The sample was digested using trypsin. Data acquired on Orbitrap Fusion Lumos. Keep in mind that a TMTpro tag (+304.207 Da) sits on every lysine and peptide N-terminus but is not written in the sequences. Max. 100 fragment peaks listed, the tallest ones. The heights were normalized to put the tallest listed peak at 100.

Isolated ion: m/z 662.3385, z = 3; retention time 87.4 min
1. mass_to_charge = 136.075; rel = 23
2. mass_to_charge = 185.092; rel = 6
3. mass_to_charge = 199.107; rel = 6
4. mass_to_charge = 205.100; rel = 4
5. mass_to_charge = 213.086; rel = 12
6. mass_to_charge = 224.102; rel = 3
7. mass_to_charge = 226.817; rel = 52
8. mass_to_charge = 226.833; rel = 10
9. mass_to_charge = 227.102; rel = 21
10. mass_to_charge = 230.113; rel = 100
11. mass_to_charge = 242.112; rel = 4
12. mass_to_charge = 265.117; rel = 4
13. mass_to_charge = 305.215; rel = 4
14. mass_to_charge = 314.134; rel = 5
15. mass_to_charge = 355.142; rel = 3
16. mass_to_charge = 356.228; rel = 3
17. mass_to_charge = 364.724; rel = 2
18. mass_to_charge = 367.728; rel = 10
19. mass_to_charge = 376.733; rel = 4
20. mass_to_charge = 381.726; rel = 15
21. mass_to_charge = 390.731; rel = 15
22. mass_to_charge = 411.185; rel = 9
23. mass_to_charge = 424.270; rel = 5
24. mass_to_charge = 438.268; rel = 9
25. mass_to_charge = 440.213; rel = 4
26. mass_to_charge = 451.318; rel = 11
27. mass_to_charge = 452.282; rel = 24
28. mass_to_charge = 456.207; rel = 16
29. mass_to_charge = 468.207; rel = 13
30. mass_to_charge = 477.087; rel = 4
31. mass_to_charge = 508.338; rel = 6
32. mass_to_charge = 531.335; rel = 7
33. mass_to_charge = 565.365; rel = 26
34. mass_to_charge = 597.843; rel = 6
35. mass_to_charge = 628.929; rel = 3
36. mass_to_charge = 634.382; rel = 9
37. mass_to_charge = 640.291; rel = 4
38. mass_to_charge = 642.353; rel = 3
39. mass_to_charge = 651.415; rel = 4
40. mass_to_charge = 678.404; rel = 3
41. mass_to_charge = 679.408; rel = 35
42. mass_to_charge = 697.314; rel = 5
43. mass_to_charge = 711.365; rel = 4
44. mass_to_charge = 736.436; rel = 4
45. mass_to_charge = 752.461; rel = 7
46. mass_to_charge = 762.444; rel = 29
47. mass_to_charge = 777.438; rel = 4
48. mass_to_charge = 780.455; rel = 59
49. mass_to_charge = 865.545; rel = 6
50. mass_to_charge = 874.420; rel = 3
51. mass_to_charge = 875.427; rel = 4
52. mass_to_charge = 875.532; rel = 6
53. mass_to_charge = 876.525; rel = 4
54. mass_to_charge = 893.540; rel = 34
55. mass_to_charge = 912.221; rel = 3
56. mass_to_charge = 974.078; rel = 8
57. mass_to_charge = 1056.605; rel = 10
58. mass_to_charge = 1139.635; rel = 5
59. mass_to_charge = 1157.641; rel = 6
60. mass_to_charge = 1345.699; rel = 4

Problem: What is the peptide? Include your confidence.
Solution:
* FLNTLYTMGPSPEPN (confident, 99%)

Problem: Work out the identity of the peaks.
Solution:
* 230.113 = y2
* 456.207 = y4
* 640.291 = y6
* 697.314 = y7
* 452.282 = b1
* 565.365 = b2
* 679.408 = b3
* 780.455 = b4
* 893.540 = b5
* 1056.605 = b6
* 1157.641 = b7
* 1345.699 = b9
* 213.086 = y2-NH3
* 762.444 = b4-H2O
* 875.532 = b5-H2O
* 1139.635 = b7-H2O
* 651.415 = a3
* 752.461 = a4
* 865.545 = a5
* 185.092 = int(PS)
* 199.107 = int(PE-CO)
* 224.102 = int(GPS-H2O)
* 227.102 = int(PE)
* 242.112 = int(GPS)
* 265.117 = int(YT)
* 314.134 = int(SPE)
* 411.185 = int(PSPE)
* 136.075 = immonium Y
* 305.215 = whole tag